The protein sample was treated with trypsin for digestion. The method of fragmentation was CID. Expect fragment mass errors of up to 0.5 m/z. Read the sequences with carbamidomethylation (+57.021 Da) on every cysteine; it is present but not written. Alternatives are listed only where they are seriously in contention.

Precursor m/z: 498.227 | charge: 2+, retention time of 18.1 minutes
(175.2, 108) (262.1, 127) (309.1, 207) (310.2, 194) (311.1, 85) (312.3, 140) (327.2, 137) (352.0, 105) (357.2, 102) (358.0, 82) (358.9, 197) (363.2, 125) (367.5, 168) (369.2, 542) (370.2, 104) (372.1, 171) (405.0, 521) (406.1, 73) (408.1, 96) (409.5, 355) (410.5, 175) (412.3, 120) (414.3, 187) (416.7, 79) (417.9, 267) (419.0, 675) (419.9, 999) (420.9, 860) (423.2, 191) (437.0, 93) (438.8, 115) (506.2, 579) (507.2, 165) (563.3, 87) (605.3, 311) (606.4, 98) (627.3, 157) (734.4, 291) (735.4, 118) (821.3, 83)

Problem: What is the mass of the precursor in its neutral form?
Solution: The value is 994.439 Da, the product of (m/z − 1.00728) and 2.

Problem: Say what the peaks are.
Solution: 175.2 (y1 +R); 312.3 (y2 +H); 369.2 (y3 +G); 506.2 (y4 +H); 605.3 (y5 +V); 734.4 (y6 +E); 262.1 (b2 +NM[Oxidation]); 627.3 (b5 +EVH); 821.3 (b7 +GH); 363.2 (a3); 370.2 (y3 isotope); 507.2 (y4 isotope); 606.4 (y5 isotope); 735.4 (y6 isotope)

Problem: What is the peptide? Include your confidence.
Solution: NM[Oxidation]EVHGHR
Probability correct: 0.99
Close rivals: none in contention

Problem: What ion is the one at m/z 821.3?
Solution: The peak at m/z 821.3 is the ion b7, which here means the first 7 residues (NMEVHGH), charge 1+.

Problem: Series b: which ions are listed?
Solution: b2, b5 and b7.

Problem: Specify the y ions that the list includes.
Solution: y1, y2, y3, y4, y5 and y6.

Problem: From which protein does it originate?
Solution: GP-PDE domain-containing protein (B9G79_05165, A0A1Z3N691, Bdellovibrio bacteriovorus), residues 51 to 58.